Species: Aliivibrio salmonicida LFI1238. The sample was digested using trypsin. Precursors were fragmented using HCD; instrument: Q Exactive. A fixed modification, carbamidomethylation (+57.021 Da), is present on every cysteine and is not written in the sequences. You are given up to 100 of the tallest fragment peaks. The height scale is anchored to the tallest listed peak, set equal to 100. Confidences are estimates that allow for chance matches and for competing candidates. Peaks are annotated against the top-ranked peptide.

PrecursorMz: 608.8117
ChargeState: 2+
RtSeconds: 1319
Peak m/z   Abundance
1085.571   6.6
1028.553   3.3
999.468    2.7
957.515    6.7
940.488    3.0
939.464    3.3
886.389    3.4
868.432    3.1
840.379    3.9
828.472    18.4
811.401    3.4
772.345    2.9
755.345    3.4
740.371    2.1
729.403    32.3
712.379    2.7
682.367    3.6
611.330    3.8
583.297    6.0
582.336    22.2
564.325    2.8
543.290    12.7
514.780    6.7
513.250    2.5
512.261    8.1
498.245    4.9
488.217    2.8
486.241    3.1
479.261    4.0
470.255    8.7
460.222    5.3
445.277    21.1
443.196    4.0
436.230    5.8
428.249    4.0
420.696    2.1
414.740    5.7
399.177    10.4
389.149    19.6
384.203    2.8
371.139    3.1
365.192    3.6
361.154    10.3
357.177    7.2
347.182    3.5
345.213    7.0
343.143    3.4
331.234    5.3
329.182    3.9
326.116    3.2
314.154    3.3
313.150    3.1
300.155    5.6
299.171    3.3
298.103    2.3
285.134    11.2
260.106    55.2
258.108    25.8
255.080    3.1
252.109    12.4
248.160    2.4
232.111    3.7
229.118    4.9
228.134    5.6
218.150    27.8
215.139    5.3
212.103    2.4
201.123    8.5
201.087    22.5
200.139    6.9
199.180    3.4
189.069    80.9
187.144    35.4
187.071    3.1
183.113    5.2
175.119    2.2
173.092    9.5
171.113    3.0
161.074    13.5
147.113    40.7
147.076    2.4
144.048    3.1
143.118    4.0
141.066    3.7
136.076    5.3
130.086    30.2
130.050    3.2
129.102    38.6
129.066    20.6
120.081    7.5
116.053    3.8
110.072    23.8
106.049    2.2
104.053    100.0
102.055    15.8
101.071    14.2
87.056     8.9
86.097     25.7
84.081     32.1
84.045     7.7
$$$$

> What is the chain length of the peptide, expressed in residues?
A total of 11 residues.

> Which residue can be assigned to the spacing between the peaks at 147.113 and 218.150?
It works out to 71.037, which fits alanine (A) (residue mass 71.037).

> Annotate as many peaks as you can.
y1 +K 147.113, y2 +A 218.150, y3 +L 331.234, y4 +N 445.277, y5 +H 582.336, y6 +F 729.403, y7 +V 828.472, y7++ 414.740, y8 +E 957.515, y8++ 479.261, y9 +A 1028.553, y9++ 514.780, y10 +G 1085.571, y10++ 543.290, b2 +MG 189.069, b3 +A 260.106, b4 +E 389.149, b5 +V 488.217, b7 +FH 772.345, b8 +N 886.389, b9 +L 999.468, y1-H2O 129.102, y1-NH3 130.086, y2-H2O 200.139, y2-NH3 201.123, y4-NH3 428.249, y6-NH3 712.379, y8-NH3 940.488, y8-H2O++ 470.255, b4-H2O 371.139, a2 161.074, a3 232.111, a4 361.154, a5 460.222, int. GA-CO 101.071, int. GA 129.066, int. AE-CO 173.092, int. AE 201.087, int. NL 228.134, int. EV 229.118, int. HN 252.109, int. GAE 258.108, int. FH 285.134, int. NLA 299.171, int. AEV 300.155, int. GAEV 357.177, int. HNL 365.192, int. VFH 384.203, int. FHN 399.177, int. HNLA 436.230, int. VFHN 498.245, int. FHNL 512.261, E-H2O immonium 84.045, K-NH3 immonium 84.081, L/I immonium 86.097, N immonium 87.056, E immonium 102.055, M immonium 104.053, H immonium 110.072, F immonium 120.081

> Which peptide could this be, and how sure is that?
#1 MGAEVFHNLAK | very strong

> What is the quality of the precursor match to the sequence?
Error in ppm: +1.5 (calculated m/z 608.8108).